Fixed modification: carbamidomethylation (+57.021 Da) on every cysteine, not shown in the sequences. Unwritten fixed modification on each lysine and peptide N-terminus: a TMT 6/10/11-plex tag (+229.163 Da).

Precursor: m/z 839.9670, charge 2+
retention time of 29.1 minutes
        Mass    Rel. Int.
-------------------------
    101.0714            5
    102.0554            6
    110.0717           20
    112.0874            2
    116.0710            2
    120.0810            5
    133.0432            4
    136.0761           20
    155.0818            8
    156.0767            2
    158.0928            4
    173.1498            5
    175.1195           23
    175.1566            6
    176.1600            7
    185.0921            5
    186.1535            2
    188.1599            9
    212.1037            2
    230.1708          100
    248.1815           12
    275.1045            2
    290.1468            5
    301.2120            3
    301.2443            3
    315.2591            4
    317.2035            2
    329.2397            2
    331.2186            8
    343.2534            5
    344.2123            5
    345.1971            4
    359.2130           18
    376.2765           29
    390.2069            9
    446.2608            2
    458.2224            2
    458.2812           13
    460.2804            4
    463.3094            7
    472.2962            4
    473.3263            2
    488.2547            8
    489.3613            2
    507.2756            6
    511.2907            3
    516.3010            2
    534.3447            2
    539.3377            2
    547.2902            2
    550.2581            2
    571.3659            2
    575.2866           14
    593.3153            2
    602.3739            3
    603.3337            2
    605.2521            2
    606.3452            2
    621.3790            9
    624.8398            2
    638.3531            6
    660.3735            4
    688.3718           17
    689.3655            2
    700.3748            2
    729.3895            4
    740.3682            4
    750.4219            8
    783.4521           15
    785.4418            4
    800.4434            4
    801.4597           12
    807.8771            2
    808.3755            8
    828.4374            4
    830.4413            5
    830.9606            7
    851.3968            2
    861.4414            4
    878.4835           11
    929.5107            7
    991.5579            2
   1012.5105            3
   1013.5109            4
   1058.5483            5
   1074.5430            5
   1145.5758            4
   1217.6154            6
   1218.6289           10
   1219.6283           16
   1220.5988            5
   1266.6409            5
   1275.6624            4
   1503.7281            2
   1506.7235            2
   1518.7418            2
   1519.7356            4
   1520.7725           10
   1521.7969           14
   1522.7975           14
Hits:
#1 EESLIQESASK (prob. 99%)
Modifications: only the fixed ones | Precursor mass error: +0.2 ppm | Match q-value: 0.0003 | From protein: Protein bicaudal D homolog 2 (BICD2, Q8TD16) | Residues: 100-110 | Organism: Homo sapiens
Peaks accounted for: {"immonium Q": 101.0714, "immonium E": 102.0554, "whole tag": 230.1708, "a1": 331.2186, "b1": 359.2130, "y1": 376.2765, "internal IQES": 458.2224, "y2": 463.3094, "b2": 488.2547, "y3": 534.3447, "a3": 547.2902, "b3": 575.2866, "y4": 621.3790, "a4": 660.3735, "b4": 688.3718, "y5": 750.4219, "b5-H2O": 783.4521, "b5": 801.4597, "parent-H2O 2+": 830.9606, "y6-NH3": 861.4414, "y6": 878.4835, "b6": 929.5107, "y7": 991.5579, "b7": 1058.5483, "b8": 1145.5758}

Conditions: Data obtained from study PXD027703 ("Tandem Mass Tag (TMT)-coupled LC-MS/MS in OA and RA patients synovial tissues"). The biological material was derived from Homo sapiens. Recorded for this sample: run type: fraction series; material: synovial tissue; mixed groups: rheumatoid arthritis pools and osteoarthritis pools; extract: high pH reversed-phase peptide fraction. The protease here was trypsin. Peptides were fragmented with HCD and the spectra were recorded on Q Exactive.